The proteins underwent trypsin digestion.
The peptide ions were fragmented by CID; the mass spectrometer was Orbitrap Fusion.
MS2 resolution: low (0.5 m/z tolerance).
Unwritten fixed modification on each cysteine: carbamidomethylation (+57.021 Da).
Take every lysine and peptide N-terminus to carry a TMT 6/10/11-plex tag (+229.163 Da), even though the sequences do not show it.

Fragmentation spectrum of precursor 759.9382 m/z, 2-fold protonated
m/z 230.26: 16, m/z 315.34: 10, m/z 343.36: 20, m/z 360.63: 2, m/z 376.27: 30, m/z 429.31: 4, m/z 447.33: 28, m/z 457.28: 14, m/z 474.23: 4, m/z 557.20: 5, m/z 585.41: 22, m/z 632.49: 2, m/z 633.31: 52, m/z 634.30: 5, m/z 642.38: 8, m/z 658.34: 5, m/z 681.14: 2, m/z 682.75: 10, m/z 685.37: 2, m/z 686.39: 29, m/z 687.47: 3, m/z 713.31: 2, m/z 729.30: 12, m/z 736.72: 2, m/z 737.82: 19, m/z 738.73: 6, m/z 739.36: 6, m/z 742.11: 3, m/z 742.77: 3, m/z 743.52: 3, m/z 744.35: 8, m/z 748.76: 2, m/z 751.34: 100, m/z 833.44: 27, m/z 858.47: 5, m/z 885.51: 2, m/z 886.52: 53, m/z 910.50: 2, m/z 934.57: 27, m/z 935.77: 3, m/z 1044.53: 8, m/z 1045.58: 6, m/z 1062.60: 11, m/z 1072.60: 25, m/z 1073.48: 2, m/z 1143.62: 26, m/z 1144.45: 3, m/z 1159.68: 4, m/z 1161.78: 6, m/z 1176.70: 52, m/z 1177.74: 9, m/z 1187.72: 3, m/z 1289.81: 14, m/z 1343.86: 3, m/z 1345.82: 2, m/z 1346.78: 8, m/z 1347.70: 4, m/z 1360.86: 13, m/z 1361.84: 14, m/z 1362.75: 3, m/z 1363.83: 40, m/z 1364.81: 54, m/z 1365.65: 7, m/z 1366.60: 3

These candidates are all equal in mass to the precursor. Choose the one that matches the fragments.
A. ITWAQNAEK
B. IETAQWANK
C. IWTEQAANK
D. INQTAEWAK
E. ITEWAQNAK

D, that is, INQTAEWAK.

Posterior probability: 99%
What each peak is: 315.34 (a1), 343.36 (b1), 376.27 (y1), 447.33 (y2), 457.28 (b2), 585.41 (b3), 633.31 (y3), 634.30 (y3 isotope), 686.39 (b4), 687.47 (b4 isotope), 739.36 (b5-H2O), 744.35 (y4-H2O), 751.34 (precursor-H2O^2), 833.44 (y5), 858.47 (a6), 886.52 (b6), 934.57 (y6), 935.77 (y6 isotope), 1062.60 (y7), 1072.60 (b7), 1073.48 (b7 isotope), 1143.62 (b8), 1144.45 (b8 isotope), 1159.68 (y8-NH3), 1176.70 (y8), 1177.74 (y8 isotope)